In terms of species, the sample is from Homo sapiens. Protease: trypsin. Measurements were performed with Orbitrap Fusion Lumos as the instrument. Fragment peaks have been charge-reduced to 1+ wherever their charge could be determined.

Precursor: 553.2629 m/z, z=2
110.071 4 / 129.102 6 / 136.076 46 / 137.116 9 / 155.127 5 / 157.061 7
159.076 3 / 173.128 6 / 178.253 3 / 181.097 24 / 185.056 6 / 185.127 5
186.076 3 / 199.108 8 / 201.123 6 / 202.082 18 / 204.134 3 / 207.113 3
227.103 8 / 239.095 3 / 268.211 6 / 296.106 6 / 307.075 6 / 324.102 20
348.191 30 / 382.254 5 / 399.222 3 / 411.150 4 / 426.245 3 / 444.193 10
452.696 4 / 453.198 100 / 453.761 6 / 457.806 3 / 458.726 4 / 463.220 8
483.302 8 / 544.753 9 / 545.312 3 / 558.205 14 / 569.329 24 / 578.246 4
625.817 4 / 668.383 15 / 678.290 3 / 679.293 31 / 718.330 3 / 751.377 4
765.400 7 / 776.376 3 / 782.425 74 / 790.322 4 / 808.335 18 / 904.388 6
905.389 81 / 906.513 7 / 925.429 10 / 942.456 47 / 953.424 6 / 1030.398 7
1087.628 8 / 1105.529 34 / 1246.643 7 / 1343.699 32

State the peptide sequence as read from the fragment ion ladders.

Precursor m/z 553.2629, charge 2+, neutral mass 1104.511 Da.

The y-ion series, read from the C-terminus, with a start of 19.018 (water plus a proton):
y1 155.127: +136.109 = K(+8.01)
y2 268.211: +113.084 = L/I
y3 382.254: +114.043 = N
y4 483.302: +101.048 = T
y6 668.383: +185.081 = a gap (could be A + N, or G + Q, in either order)
y7 782.425: +114.042 = N
y8 942.456: +160.031 = C(+57.02)
MH+ - last y ion: 163.06 = Y

The steps fix YC(+57.02)N<185.081>TNLK(+8.01), where a mass stands for residues that they leave open. Mass does not tell L from I, so L stands for either.

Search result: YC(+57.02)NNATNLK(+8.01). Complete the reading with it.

185.081 = NA (calculated 185.080)
Its calculated mass is 1104.511 Da, and the precursor gives 1104.511.

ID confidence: secure
Peak annotations:
y1+ 155.13
y2+ 268.21
y3+ 382.25
y4+ 483.30
y6+ 668.38
y7+ 782.43
y8+ 942.46
b2+ 324.10
y1-H2O+ 137.12
y7-NH3+ 765.40
y8-NH3+ 925.43
y8-NH3++ 463.22
a2+ 296.11
precursor-NH3++ 544.75
immonium Y 136.08